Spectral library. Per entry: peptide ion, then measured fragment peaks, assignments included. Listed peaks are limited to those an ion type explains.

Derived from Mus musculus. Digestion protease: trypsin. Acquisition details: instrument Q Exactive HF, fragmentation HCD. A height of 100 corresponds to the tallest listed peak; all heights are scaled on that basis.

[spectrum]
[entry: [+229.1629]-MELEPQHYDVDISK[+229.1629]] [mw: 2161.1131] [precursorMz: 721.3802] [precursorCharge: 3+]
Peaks
(136.076,9) [Y immonium]; (201.123,3) [internal IS]; (226.119,12) [internal PQ]; (230.171,77) [cleaved tag]; (273.135,10) [internal HY-CO];
(279.098,4) [internal YD]; (301.130,7) [internal HY]; (330.130,4) [internal DVD]; (361.211,11) [b1]; (363.178,3) [internal PQH];
(376.276,22) [y1]; (416.156,13) [internal HYD]; (445.298,3) [y2-H2O]; (462.258,2) [a2]; (463.308,38) [y2];
(490.254,50) [b2]; (575.342,5) [a3]; (576.392,27) [y3]; (603.338,31) [b3]; (691.421,14) [y4];
(704.387,19) [a4]; (732.381,100) [b4]; (790.487,11) [y5]; (829.436,9) [b5]; (905.516,14) [y6];
(929.495,12) [a6]; (957.492,29) [b6]; (1068.574,9) [y7]
Match confidence: 99%

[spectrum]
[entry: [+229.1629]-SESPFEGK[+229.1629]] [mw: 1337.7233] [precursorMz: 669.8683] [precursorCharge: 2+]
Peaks
(120.081,4) [F immonium]; (185.092,2) [internal SP]; (217.134,7) [internal PF-CO]; (230.170,100) [cleaved tag]; (245.129,6) [internal PF];
(289.207,12) [a1]; (317.202,26) [b1]; (374.171,5) [internal PFE]; (376.275,14) [y1]; (418.250,23) [a2];
(428.235,3) [b2-H2O]; (433.297,43) [y2]; (446.245,46) [b2]; (505.282,20) [a3]; (515.266,5) [b3-H2O];
(533.277,30) [b3]; (544.330,3) [y3-H2O]; (562.340,18) [y3]; (612.319,2) [b4-H2O]; (630.329,2) [b4];
(660.865,3) [precursor-H2O++]; (709.409,9) [y4]; (749.405,10) [a5]; (777.398,10) [b5]; (806.462,32) [y5];
(878.447,6) [a6]; (893.494,12) [y6]; (906.441,12) [b6]; (963.461,3) [b7]; (1004.526,2) [y7-H2O];
(1022.535,2) [y7]
Match confidence: 99%

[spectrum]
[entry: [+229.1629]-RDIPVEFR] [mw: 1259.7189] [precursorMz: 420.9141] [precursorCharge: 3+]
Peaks
(120.081,77) [F immonium]; (158.093,42) [y1-NH3]; (169.134,40) [internal PV-CO]; (175.119,73) [y1]; (193.639,23) [b1++];
(197.129,21) [internal PV]; (201.123,7) [internal DI-CO]; (211.144,2) [internal IP]; (229.118,8) [internal DI]; (230.170,9) [cleaved tag];
(251.153,62) [b2++]; (305.161,32) [y2-NH3]; (307.695,6) [b3++]; (322.187,100) [y2]; (326.171,18) [internal DIP];
(356.222,11) [b4++]; (386.271,4) [b1]; (405.755,8) [b5++]; (433.219,9) [y3-H2O]; (434.203,5) [y3-NH3];
(451.230,30) [y3]; (470.276,4) [b6++]; (484.272,92) [b2-NH3]; (501.298,28) [b2]; (550.299,34) [y4];
(586.388,6) [a3]; (597.356,30) [b3-NH3]; (614.383,4) [b3]; (630.324,8) [y5-NH3]; (647.351,51) [y5];
(760.435,12) [y6]; (875.461,4) [y7]
Match confidence: 99%